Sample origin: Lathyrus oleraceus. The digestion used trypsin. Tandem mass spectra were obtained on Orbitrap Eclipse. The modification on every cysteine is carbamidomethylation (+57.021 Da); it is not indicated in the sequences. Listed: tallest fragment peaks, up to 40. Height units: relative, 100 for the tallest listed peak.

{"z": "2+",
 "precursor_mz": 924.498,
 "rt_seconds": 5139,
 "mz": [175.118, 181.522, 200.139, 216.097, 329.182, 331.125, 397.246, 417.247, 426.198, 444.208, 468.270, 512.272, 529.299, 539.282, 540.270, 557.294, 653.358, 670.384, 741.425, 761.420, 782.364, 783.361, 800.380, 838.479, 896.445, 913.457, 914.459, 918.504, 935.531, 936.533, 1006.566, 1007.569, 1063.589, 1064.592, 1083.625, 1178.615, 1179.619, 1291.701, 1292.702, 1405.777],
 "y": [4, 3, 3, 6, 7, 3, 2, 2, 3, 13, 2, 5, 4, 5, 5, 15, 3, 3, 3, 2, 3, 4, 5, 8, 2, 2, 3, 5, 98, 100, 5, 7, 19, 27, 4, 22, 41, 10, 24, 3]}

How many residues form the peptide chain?
17 residues in total.

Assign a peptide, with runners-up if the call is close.
- LDTNLIDGAPPPNILER	0.99

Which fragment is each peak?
[(936.533, "y_8 M+1"), (935.531, "y_8"), (1178.615, "y_11"), (1063.589, "y_10"), (557.294, "b_5"), (444.208, "b_4"), (1291.701, "y_12"), (838.479, "y_7"), (329.182, "int TNL"), (216.097, "int TN"), (540.270, "b_5-NH3"), (918.504, "y_8-NH3"), (1006.566, "y_9"), (539.282, "b_5-H2O"), (175.118, "y_1"), (529.299, "a_5"), (331.125, "int DTN"), (426.198, "b_4-H2O"), (914.459, "b_9 M+1"), (670.384, "b_6"), (741.425, "y_6"), (913.457, "b_9"), (417.247, "y_3"), (468.270, "y_8++")]

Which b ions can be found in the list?
b4, b5, b6 and b9.

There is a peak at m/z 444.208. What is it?
The peak at m/z 444.208 is b_4: the first 4 residues (LDTN), charge 1+.